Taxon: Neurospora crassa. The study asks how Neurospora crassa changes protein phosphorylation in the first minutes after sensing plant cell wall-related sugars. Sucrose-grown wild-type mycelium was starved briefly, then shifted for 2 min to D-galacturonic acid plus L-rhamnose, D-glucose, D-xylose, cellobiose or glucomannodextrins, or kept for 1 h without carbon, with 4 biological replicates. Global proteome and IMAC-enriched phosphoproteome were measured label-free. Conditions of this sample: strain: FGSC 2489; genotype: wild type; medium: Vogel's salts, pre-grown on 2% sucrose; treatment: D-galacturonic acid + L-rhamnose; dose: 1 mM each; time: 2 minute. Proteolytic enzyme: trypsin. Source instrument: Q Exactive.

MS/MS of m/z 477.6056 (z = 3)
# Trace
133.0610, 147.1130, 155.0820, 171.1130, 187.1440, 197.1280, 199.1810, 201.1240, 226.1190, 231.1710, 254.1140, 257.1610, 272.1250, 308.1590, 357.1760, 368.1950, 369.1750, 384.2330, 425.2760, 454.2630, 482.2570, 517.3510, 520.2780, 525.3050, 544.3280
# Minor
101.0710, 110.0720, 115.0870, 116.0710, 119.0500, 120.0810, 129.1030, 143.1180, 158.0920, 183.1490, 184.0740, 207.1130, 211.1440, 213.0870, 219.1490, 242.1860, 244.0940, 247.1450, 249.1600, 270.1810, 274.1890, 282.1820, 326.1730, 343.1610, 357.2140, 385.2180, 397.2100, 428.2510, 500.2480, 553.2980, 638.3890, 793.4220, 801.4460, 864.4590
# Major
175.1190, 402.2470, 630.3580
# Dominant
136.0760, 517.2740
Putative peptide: LKDPLAYLDQVR
How sure: firm, 99%
Alternative assignments: nothing close
Elemental formula: C65H107N17O19
Calculated mass: 1429.7929 Da
Intensity explained: 70%
Backbone bonds with an ion: 10 of 11
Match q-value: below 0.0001
Protein: Nucleolar GTP-binding protein 1 (NCU05289, Q7S908)
Protein positions: 141-152
Protein's organism: Neurospora crassa
Order not fixed by the main ion series: L1-K2
Fragment assignments:
Q immonium: 101.0710
Y immonium: 136.0760
y1-NH3: 158.0920
y1: 175.1190
internal PL-CO: 183.1490
internal PL: 211.1440
internal DP: 213.0870
b2: 242.1860
internal DQ: 244.0940
y2-NH3: 257.1610
y2: 274.1890
internal PLA: 282.1820
internal DPL: 326.1730
internal DQV: 343.1610
internal LDQ: 357.1760
b3: 357.2140
y3-H2O: 384.2330
y3-NH3: 385.2180
y6++: 397.2100
y3: 402.2470
b4: 454.2630
y4-NH3: 500.2480
y4: 517.2740
y5: 630.3580
b6: 638.3890
y6: 793.4220
b7: 801.4460
y7: 864.4590